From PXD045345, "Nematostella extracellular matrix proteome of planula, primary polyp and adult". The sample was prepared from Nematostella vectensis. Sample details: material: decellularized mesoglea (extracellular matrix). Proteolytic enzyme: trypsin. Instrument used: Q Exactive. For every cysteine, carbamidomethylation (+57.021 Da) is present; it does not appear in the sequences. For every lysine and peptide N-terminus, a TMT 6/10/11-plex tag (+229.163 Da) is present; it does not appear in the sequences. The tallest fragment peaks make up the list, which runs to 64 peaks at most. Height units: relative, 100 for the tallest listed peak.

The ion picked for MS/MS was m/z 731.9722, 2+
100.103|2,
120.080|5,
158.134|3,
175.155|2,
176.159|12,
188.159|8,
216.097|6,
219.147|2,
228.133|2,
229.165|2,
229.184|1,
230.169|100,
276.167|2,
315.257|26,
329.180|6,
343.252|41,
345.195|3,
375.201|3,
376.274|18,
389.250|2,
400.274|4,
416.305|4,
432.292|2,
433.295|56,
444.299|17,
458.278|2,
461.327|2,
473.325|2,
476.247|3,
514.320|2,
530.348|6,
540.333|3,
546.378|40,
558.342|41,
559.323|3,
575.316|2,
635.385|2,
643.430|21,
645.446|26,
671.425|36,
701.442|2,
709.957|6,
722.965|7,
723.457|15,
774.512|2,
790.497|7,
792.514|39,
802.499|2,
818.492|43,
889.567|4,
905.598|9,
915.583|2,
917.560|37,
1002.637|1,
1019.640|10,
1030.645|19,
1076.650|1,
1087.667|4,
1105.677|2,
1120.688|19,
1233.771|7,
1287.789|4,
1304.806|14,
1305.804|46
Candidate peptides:
- LTNIFVIGK | very high
Mods: only the fixed ones
Backbone bonds with an ion: 8 of 8
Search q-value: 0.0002
From protein: 40S ribosomal protein S4 (NEMVEDRAFT_v1g173646, A7SRV8)
Protein's organism: Nematostella vectensis
Assignments: 120.080 imm F, 216.097 int TN, 228.133 int NI, 230.169 cleaved tag, 315.257 a1+, 329.180 int TNI, 343.252 b1+, 375.201 int NIF, 376.274 y1+, 416.305 a2+, 433.295 y2+, 444.299 b2+, 476.247 int TNIF, 530.348 a3+, 540.333 b3-H2O+, 546.378 y3+, 558.342 b3+, 643.430 a4+, 645.446 y4+, 671.425 b4+, 722.965 precursor-H2O++, 723.457 precursor-NH3++, 790.497 a5+, 792.514 y5+, 818.492 b5+, 889.567 a6+, 905.598 y6+, 917.560 b6+, 1019.640 y7+, 1030.645 b7+, 1087.667 b8+, 1120.688 y8+